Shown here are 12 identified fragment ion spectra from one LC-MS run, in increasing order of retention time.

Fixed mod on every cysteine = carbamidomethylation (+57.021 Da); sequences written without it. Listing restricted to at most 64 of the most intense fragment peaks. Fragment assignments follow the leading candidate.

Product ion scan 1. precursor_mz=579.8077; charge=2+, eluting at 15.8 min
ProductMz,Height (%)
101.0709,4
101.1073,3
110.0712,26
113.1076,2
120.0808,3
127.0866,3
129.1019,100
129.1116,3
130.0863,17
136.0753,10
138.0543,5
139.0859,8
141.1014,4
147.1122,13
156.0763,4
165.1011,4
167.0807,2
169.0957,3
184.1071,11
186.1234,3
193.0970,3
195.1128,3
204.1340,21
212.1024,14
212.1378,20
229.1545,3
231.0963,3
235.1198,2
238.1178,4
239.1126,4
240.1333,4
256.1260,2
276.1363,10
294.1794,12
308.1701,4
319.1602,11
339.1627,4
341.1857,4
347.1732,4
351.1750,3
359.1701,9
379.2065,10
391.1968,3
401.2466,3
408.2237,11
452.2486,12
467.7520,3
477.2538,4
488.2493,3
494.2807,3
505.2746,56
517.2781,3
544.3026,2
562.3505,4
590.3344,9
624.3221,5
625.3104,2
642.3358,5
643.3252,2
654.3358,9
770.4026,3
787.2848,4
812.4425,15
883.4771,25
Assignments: 147.11 (y_1), 294.18 (y_2), 408.22 (y_3), 505.27 (y_4), 642.34 (y_5), 812.44 (y_7), 883.48 (y_8), 276.14 (b_2), 347.17 (b_3), 517.28 (b_5), 654.34 (b_6), 129.10 (y_1-H2O), 130.09 (y_1-NH3), 391.20 (y_3-NH3), 488.25 (y_4-NH3), 625.31 (y_5-NH3), 212.14 (b_2-CH4SO), 590.33 (b_6-CH4SO), 319.16 (b_6-NH3^2), 184.11 (int. PN-CO), 212.10 (int. PN), 235.12 (int. HP), 308.17 (int. GIH), 359.17 (int. PNF), 379.21 (int. AGIH), 101.11 (imm. K), 110.07 (imm. H), 120.08 (imm. F)
Interpretation: M[Oxidation]KAGIHPNFK
Match probability: 0.99
Other candidates: n/a
Formula: C52H83N15O13S
Mass error: -0.6 ppm
Precursor neutral mass: 1157.601 Da

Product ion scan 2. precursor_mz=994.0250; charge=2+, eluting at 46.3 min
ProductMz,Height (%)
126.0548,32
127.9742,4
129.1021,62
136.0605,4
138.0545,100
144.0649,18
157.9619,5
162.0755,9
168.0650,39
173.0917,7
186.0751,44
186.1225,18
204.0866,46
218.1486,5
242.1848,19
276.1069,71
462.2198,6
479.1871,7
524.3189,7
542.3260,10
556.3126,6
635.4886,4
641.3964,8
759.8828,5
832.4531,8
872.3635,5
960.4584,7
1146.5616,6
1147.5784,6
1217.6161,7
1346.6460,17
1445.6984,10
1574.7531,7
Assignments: 218.15 (y_2), 960.46 (y_9), 1146.56 (y_11), 1217.62 (y_12), 1346.65 (y_13), 1445.70 (y_14), 173.09 (b_2), 542.33 (b_5), 641.40 (b_6), 129.10 (y_1-H2O), 524.32 (b_5-H2O)
Interpretation: TAIKQVEASVANNEADKAK
Match probability: 0.90
Other candidates: n/a
Formula: C83H143N25O31
Mass error: -1.4 ppm
Precursor neutral mass: 1986.035 Da

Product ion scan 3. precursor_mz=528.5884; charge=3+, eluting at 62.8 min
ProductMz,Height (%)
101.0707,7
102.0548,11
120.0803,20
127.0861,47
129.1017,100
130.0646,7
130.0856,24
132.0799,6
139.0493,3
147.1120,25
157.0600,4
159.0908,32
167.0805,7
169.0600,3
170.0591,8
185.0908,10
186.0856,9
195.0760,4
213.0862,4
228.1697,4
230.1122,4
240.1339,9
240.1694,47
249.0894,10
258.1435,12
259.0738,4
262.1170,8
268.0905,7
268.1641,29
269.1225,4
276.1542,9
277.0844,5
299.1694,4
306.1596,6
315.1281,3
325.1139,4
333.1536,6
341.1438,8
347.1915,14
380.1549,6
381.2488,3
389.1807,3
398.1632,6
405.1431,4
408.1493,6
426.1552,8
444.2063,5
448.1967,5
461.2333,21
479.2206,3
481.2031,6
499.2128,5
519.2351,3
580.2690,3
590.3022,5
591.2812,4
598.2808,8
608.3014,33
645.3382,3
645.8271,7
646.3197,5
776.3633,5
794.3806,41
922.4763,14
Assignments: 147.11 (y_1), 276.15 (y_2), 347.19 (y_3), 461.23 (y_4), 608.30 (y_5), 794.38 (y_6), 922.48 (y_7), 277.08 (b_2), 405.14 (b_3), 129.10 (y_1-H2O), 130.09 (y_1-NH3), 258.14 (y_2-H2O), 444.21 (y_4-NH3), 591.28 (y_5-NH3), 776.36 (y_6-H2O), 389.18 (y_6-NH3^2), 645.34 (y_11-H2O^2), 645.83 (y_11-NH3^2), 213.09 (b_2-CH4SO), 259.07 (b_2-H2O), 341.14 (b_3-CH4SO), 398.16 (b_4-CH4SO), 499.21 (b_5-CH4SO), 598.28 (b_6-CH4SO), 249.09 (a_2), 186.09 (int. QG), 228.17 (int. VK), 262.12 (int. FN), 315.13 (int. EQG), 333.15 (int. FNA), 448.20 (int. WFN), 519.24 (int. WFNA), 101.07 (imm. Q), 102.05 (imm. E), 120.08 (imm. F), 159.09 (imm. W)
Interpretation: M[Oxidation]EQGTVKWFNAEK
Match probability: 0.99
Other candidates: n/a
Formula: C70H106N18O22S
Mass error: -1.0 ppm
Precursor neutral mass: 1582.743 Da

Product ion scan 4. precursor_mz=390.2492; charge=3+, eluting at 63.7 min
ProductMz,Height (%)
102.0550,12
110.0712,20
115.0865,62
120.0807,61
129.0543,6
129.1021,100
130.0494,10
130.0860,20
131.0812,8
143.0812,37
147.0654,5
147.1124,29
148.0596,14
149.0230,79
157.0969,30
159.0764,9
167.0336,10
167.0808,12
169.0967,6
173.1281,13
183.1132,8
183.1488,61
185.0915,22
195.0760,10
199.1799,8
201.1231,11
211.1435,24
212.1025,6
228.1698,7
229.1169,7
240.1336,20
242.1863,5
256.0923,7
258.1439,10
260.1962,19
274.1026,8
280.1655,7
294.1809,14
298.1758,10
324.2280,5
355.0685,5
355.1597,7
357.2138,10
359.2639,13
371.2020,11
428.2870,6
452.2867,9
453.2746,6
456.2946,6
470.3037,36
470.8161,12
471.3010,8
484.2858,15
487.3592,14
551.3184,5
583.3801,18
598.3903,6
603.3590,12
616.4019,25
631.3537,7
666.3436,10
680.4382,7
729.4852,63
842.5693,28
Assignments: 147.11 (y_1), 260.20 (y_2), 359.26 (y_3), 487.36 (y_4), 616.40 (y_5), 729.49 (y_6), 842.57 (y_7), 143.08 (b_2), 129.10 (y_1-H2O), 130.09 (y_1-NH3), 242.19 (y_2-H2O), 598.39 (y_5-H2O), 212.10 (b_3-H2O), 115.09 (a_2), 280.17 (int. SPI-H2O), 298.18 (int. SPI), 324.23 (int. PII), 357.21 (int. EKV), 102.06 (imm. E)
Interpretation: AASPIIEKVLK
Match probability: 0.99
Other candidates: n/a
Formula: C54H97N13O15
Mass error: +2.6 ppm
Precursor neutral mass: 1167.726 Da

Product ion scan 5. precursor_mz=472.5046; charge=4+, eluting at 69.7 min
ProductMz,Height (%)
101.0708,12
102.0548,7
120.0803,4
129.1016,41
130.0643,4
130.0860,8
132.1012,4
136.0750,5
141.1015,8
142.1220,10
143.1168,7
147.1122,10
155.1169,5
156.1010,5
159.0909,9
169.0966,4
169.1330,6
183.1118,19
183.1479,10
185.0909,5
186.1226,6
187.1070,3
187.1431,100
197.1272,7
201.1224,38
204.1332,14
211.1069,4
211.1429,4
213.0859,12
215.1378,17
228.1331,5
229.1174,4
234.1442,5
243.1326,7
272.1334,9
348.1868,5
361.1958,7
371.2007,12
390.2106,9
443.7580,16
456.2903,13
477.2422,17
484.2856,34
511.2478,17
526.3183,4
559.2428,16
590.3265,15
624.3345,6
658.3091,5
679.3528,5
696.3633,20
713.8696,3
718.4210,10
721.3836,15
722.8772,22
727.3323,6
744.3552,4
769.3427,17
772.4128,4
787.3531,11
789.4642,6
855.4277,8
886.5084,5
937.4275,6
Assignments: 147.11 (y_1), 204.13 (y_2), 390.21 (y_3), 477.24 (y_4), 590.33 (y_5), 718.42 (y_6), 789.46 (y_7), 886.51 (y_8), 443.76 (y_8^2), 722.88 (y_13^2), 772.41 (y_14^2), 215.14 (b_2), 129.10 (y_1-H2O), 130.09 (y_1-NH3), 186.12 (y_2-H2O), 187.11 (y_2-NH3), 713.87 (y_13-H2O^2), 197.13 (b_2-H2O), 187.14 (a_2), 102.05 (imm. E), 159.09 (imm. W)
Interpretation: TIEVSAERDPAKLSWGK
Match probability: 0.99
Other candidates: n/a
Formula: C83H135N23O27
Mass error: -0.3 ppm
Precursor neutral mass: 1885.989 Da

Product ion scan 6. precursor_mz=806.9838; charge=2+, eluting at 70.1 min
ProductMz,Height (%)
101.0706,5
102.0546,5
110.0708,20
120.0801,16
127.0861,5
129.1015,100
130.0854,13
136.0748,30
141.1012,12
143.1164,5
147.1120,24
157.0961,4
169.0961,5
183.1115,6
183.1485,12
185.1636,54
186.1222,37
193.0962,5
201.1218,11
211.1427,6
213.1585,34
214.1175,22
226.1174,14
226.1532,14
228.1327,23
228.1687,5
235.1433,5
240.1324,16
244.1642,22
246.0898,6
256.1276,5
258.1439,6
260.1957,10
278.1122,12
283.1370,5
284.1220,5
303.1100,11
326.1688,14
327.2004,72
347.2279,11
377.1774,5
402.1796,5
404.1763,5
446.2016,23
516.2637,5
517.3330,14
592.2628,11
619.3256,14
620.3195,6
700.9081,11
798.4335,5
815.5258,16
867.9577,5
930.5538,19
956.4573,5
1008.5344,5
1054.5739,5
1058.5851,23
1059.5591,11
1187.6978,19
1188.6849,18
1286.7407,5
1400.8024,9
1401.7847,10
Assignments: 147.11 (y_1), 260.20 (y_2), 347.23 (y_3), 517.33 (y_5), 815.53 (y_8), 930.55 (y_9), 1187.70 (y_11), 1400.80 (y_13), 700.91 (y_13^2), 213.16 (b_2), 327.20 (b_3), 798.43 (b_7), 129.10 (y_1-H2O), 130.09 (y_1-NH3), 185.16 (a_2), 240.13 (int. GLS-H2O), 258.14 (int. GLS), 102.05 (imm. E)
Interpretation: VINVEKDGKIGLSIK
Match probability: 0.99
Other candidates: n/a
Formula: C72H129N19O22
Mass error: -1.8 ppm
Precursor neutral mass: 1611.953 Da

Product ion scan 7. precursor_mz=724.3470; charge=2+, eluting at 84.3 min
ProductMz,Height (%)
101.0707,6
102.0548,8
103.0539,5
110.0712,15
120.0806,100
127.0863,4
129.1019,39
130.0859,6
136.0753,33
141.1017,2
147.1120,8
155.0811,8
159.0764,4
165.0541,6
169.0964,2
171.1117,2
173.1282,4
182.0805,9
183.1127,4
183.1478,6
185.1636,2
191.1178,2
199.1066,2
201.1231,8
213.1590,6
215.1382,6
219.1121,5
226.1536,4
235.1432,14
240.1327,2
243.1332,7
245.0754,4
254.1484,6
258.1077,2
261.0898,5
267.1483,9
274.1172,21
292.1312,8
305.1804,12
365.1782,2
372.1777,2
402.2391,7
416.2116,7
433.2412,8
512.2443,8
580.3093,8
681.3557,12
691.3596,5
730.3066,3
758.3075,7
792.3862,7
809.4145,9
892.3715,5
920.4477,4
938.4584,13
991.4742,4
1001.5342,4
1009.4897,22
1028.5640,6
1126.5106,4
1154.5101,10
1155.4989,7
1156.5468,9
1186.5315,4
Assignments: 147.11 (y_1), 305.18 (y_3), 433.24 (y_4), 580.31 (y_5), 681.36 (y_6), 809.41 (y_7), 938.46 (y_8), 1009.49 (y_9), 1156.55 (y_10), 292.13 (b_3), 129.10 (y_1-H2O), 130.09 (y_1-NH3), 416.21 (y_4-NH3), 792.39 (y_7-NH3), 920.45 (y_8-H2O), 991.47 (y_9-H2O), 274.12 (b_3-H2O), 159.08 (int. GT), 191.12 (int. FA-CO), 219.11 (int. FA), 258.11 (int. EQ), 101.07 (imm. Q), 102.05 (imm. E), 120.08 (imm. F)
Interpretation: GSFFAEQTFQGTK
Match probability: 0.99
Other candidates: n/a
Formula: C66H94N16O21
Mass error: +1.0 ppm
Precursor neutral mass: 1446.679 Da

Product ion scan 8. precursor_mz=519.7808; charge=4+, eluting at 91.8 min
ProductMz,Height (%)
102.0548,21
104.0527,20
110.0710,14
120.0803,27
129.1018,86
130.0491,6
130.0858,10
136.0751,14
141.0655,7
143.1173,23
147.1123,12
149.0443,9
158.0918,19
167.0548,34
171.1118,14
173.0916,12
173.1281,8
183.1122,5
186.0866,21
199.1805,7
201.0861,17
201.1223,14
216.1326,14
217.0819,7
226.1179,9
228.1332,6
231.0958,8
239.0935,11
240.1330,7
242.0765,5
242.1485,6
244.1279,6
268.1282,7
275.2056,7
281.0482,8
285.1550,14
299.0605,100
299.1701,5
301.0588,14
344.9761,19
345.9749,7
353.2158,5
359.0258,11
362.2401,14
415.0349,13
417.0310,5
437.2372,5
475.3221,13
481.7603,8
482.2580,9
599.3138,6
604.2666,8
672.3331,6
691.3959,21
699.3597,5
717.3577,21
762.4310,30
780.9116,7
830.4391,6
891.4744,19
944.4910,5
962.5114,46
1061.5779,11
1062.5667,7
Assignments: 147.11 (y_1), 275.21 (y_2), 362.24 (y_3), 475.32 (y_4), 691.40 (y_6), 762.43 (y_7), 891.47 (y_8), 962.51 (y_9), 481.76 (y_9^2), 1061.58 (y_10), 604.27 (b_5), 717.36 (b_6), 830.44 (b_7), 944.49 (b_8), 129.10 (y_1-H2O), 130.09 (y_1-NH3), 437.24 (y_8-H2O^2), 242.15 (int. AVA), 285.16 (int. NAV), 299.17 (int. INA), 102.05 (imm. E), 104.05 (imm. M), 482.26 (y_9^2 13C)
Interpretation: MNKTELINAVAEASELSKK
Match probability: 0.99
Other candidates: n/a
Formula: C88H154N24O31S
Mass error: +0.4 ppm
Precursor neutral mass: 2075.094 Da

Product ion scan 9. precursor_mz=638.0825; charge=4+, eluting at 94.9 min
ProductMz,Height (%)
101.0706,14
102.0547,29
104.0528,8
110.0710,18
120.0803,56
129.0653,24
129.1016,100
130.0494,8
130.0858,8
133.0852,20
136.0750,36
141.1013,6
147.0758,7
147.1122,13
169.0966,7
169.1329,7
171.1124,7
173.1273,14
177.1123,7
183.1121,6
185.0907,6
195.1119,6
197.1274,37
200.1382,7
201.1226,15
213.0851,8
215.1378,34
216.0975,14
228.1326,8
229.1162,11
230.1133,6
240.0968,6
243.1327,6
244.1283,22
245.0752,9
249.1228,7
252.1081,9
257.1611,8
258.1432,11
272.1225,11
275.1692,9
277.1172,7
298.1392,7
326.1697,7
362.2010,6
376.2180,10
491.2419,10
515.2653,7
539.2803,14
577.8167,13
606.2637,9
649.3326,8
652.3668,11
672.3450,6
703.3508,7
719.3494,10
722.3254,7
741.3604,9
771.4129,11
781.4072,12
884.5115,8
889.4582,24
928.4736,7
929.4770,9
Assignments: 147.11 (y_1), 275.17 (y_2), 362.20 (y_3), 491.24 (y_4), 606.26 (y_5), 719.35 (y_6), 889.46 (y_8), 243.13 (b_2), 515.27 (b_9^2), 129.10 (y_1-H2O), 130.09 (y_1-NH3), 257.16 (y_2-H2O), 258.14 (y_2-NH3), 326.17 (b_3-H2O), 102.05 (a_1), 215.14 (a_2), 101.07 (imm. Q), 120.08 (imm. F)
Interpretation: EITNNETVKNLEFKGLLDESQK
Match probability: 0.90
Other candidates: n/a
Formula: C110H181N29O40
Mass error: -0.5 ppm
Precursor neutral mass: 2548.301 Da

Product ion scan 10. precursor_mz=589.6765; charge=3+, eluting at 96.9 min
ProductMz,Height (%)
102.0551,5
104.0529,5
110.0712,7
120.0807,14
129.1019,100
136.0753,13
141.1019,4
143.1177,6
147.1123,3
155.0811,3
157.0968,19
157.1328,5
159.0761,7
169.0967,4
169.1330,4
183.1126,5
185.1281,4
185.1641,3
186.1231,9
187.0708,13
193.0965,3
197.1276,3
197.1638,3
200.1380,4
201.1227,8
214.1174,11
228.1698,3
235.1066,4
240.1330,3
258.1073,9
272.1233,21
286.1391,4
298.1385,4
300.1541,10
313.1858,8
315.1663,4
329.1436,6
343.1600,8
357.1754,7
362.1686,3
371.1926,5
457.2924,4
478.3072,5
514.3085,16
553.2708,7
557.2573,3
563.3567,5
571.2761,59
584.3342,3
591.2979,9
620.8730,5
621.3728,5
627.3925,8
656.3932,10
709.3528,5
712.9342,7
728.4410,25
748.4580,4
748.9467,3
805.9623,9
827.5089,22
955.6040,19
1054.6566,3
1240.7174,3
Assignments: 457.29 (y_4), 514.31 (y_5), 627.39 (y_6), 728.44 (y_7), 827.51 (y_8), 955.60 (y_9), 478.31 (y_9^2), 563.36 (y_11^2), 620.87 (y_12^2), 656.39 (y_13^2), 712.93 (y_14^2), 748.46 (y_15^2), 805.96 (y_16^2), 157.10 (b_2), 272.12 (b_3), 343.16 (b_4), 129.10 (a_2), 315.17 (a_4), 155.08 (int. GP), 157.13 (int. AL-CO), 159.08 (int. DA-CO), 183.11 (int. VT-H2O), 185.13 (int. AL), 186.12 (int. KG), 187.07 (int. DA), 201.12 (int. VT), 228.17 (int. VK), 258.11 (int. ADA), 286.14 (int. VDA), 300.15 (int. DAL), 357.18 (int. ADAV), 371.19 (int. DALA), 621.37 (y_12^2 13C)
Interpretation: GVDALADAVKVTLGPKGR
Match probability: 0.99
Other candidates: n/a
Formula: C77H135N23O24
Mass error: +1.5 ppm
Precursor neutral mass: 1766.008 Da

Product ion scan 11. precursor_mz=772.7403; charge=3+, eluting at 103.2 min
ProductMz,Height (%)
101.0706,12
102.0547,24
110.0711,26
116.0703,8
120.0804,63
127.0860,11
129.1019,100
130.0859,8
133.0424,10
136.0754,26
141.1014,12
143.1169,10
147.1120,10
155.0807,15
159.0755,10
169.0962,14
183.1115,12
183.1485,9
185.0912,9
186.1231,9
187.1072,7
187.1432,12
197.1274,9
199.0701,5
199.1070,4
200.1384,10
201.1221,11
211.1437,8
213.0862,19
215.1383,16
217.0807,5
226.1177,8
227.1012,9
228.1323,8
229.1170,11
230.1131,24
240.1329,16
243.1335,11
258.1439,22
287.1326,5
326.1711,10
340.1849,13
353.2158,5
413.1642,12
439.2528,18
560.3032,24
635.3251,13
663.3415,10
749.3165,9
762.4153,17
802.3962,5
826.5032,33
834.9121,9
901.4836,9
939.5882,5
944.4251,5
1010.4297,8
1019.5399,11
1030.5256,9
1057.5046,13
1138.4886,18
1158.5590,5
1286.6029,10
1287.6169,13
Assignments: 147.11 (y_1), 826.50 (y_7), 939.59 (y_8), 749.32 (b_6), 1010.43 (b_8), 1138.49 (b_10), 129.10 (y_1-H2O), 130.09 (y_1-NH3), 258.14 (y_2-NH3), 213.09 (b_2-CH4SO), 101.07 (imm. Q), 102.05 (imm. E), 120.08 (imm. F)
Interpretation: M[Oxidation]ERTTNFNAGPAALPLEVLQK
Match probability: 0.90
Other candidates: n/a
Formula: C101H166N28O32S
Mass error: +2.0 ppm
Precursor neutral mass: 2315.199 Da

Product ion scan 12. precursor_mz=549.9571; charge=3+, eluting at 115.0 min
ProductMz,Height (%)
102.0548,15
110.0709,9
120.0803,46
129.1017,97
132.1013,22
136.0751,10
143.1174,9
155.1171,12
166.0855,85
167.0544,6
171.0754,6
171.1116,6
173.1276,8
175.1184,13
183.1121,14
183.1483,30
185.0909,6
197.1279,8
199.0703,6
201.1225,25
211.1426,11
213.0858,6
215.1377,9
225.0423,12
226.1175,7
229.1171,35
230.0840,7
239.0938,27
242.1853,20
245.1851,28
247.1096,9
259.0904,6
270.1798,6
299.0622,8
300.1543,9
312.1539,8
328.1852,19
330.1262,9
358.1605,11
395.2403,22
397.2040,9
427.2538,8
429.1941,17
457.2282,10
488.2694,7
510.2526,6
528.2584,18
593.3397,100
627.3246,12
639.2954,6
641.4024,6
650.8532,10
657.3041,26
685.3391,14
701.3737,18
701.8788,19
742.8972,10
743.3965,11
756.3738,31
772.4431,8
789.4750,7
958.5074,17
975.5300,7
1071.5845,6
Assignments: 175.12 (y_1), 789.48 (y_6), 395.24 (y_6^2), 975.53 (y_8), 488.27 (y_8^2), 593.34 (y_10^2), 650.85 (y_11^2), 701.37 (y_12^2), 247.11 (b_2), 641.40 (y_5-NH3), 772.44 (y_6-NH3), 958.51 (y_8-NH3), 1071.58 (y_9-NH3), 183.11 (b_2-CH4SO), 300.15 (int. IAD), 397.20 (int. DPIA), 701.88 (y_12^2 13C)
Interpretation: VM[Oxidation]TDPIADMLTRIR
Match probability: 0.90
Other candidates: n/a
Formula: C69H122N20O22S2
Mass error: +0.7 ppm
Precursor neutral mass: 1646.849 Da

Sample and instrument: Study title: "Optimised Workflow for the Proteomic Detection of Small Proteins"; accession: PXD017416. Sample species: Bacillus subtilis subsp. subtilis str. 168. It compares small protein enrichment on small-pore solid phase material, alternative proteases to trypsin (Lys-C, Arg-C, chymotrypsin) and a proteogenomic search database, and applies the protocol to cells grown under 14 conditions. Sample details: strain: 168 trp+; material: cells (intracellular proteins); extract: Lys-C digest; method: Q Exactive, HCD. Digestion protease: trypsin. Tandem mass spectra were obtained by HCD.